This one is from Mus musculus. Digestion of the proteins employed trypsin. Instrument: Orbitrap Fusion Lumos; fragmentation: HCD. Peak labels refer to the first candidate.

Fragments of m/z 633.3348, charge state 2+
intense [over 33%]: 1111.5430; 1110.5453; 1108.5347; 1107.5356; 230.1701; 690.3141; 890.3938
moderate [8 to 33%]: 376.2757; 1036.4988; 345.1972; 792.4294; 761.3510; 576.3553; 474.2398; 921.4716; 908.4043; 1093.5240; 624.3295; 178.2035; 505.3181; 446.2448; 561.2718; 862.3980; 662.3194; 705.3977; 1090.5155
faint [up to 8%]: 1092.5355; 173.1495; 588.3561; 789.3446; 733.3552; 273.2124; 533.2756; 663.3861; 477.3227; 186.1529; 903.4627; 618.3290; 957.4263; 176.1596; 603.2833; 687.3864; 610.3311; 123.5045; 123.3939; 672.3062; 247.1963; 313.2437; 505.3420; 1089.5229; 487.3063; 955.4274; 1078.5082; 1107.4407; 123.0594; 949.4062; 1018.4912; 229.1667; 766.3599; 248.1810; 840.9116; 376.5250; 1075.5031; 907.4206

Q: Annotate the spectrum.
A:
y1 +K(+229.16)	376.2757
y2 +E	505.3181
y3 +A	576.3553
y4 +E	705.3977
y5 +S	792.4294
y6 +E	921.4716
b1 +(+229.16)-D	345.1972
b2 +E	474.2398
b3 +S	561.2718
b4 +E	690.3141
b5 +A	761.3510
b6 +E	890.3938
y2-H2O	487.3063
y4-H2O	687.3864
y6-H2O	903.4627
b4-H2O	672.3062
a2	446.2448
a3	533.2756
a4	662.3194
a5	733.3552
a6	862.3980
precursor-H2O^2	624.3295
intact tag	230.1701

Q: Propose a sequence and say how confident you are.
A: (+229.16)-DESEAEK(+229.16)
How sure: 99%
Close rivals: nothing close

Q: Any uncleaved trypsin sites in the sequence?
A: None present.

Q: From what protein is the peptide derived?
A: Protein RCC2 (Rcc2, Q8BK67), residues 500 to 506.

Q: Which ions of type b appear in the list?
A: b1, b2, b3, b4, b5 and b6.